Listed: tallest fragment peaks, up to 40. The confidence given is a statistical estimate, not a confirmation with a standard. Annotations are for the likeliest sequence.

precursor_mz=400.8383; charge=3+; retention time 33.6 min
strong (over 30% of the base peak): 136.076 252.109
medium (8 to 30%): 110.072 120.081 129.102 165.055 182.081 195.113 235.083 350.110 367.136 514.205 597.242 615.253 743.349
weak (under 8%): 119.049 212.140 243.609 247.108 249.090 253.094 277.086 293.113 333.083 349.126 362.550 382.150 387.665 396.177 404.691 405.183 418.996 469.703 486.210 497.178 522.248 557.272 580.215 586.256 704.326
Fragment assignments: 110.072 [H immonium] | 120.081 [F immonium] | 136.076 [Y immonium] | 182.081 [y1] | 235.083 [b2-NH3] | 249.090 [b4-NH3++] | 252.109 [b2] | 253.094 [internal-HD] | 277.086 [internal-M[Oxidation]E] | 293.113 [y2-H2O] | 349.126 [b3-H2O] | 350.110 [b3-NH3] | 367.136 [b3] | 405.183 [internal-KM[Oxidation]E] | 486.210 [a4] | 497.178 [b4-NH3] | 514.205 [b4] | 586.256 [y4] | 597.242 [b5-H2O] | 615.253 [b5] | 743.349 [b6]
Possible sequences:
- NHDFTKM[Oxidation]EY | firm
PTMs: oxidation on M7; Precursor mass error: +1.1 ppm; Bond coverage: 6 of 8; From protein: Carbamoyl-phosphate synthase [ammonia], mitochondrial (CPS1, P31327); Stretches of unproven order: N1-H2, M7-E8

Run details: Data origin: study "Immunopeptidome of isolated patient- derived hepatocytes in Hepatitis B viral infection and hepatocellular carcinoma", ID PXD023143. The material is from Homo sapiens. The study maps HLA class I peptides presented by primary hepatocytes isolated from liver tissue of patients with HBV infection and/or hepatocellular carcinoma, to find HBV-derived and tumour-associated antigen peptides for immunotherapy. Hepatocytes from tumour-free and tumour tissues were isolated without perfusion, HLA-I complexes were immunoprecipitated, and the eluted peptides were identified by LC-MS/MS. Note that the peptides were measured with no protease digestion. Acquisition: HCD on Orbitrap Fusion Lumos.